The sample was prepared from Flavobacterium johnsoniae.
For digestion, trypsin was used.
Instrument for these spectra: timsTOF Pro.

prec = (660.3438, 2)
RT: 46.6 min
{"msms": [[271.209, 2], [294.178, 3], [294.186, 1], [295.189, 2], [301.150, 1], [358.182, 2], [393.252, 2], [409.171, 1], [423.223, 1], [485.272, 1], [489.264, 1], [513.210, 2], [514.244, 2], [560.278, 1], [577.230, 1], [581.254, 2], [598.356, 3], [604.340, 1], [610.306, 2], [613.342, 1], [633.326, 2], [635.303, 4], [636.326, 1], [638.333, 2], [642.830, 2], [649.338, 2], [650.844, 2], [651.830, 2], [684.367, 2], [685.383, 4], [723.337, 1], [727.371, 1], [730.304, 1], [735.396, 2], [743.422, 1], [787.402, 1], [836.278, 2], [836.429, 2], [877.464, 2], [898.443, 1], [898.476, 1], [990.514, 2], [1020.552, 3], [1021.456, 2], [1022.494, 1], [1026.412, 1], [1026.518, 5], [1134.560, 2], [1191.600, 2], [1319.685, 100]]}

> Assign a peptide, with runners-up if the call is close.
1) KGLGEISPDEFK: 0.99

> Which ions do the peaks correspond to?
271.209  a3+
294.178  y2+
423.223  y3+
485.272  b5+
598.356  b6+
635.303  y5+
651.830  precursor-NH3++
685.383  b7+
1026.518  b10+
1134.560  y10+
1191.600  y11+
1319.685  precursor+

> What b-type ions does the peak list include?
b5, b6, b7 and b10.

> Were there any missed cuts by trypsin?
Missed cleavage count: 1; located after K1.